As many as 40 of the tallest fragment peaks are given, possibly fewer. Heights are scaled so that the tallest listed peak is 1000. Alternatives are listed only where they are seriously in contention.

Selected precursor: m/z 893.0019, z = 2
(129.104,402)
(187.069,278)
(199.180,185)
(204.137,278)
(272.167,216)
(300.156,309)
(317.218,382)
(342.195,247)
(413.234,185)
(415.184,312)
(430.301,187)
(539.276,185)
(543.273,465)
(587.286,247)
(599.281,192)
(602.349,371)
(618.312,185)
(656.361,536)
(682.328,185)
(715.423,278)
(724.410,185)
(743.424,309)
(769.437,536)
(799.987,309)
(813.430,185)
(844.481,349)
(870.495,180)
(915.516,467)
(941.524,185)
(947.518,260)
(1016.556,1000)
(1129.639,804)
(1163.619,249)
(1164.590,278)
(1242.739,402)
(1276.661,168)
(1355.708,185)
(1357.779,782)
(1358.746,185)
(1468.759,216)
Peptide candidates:
* GELKDLLTAELGDILGK, 99%
PTMs: none
Precursor error: -2.2 ppm
Cleavages seen: 13 of 16
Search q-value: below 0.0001
From protein: Ictacalcin (LOC109105905, A0A8C1NVJ5)
Species: Cyprinus carpio
Observed mass: 1783.989 Da
Order not shown by the fragments: G1-E2, G12-D13, G16-K17
Annotated peaks: 1016.56 = y10, 1129.64 = y11, 1357.78 = y13, 656.36 = b6, 769.44 = b7, 915.52 = y9, 543.27 = b5, 129.10 = y1-H2O, 1242.74 = y12, 317.22 = y3, 602.35 = y6, 844.48 = y8, 415.18 = ELGD internal, 300.16 = b3, 743.42 = y14²⁺, 799.99 = y15²⁺, 715.42 = y7, 187.07 = b2, 204.14 = y2, 430.30 = y4, 941.52 = b9, 1355.71 = b13, 870.50 = b8

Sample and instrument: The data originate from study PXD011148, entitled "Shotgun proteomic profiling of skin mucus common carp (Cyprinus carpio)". This one is from Cyprinus carpio. Sample conditions: material: skin mucus; treatment: Ichthyophthirius multifiliis exposure by cohabitation; time: 9 days post-exposure; group: exposed 9 days. The peptides come from proteins digested with trypsin. Acquisition was done on TripleTOF 5600.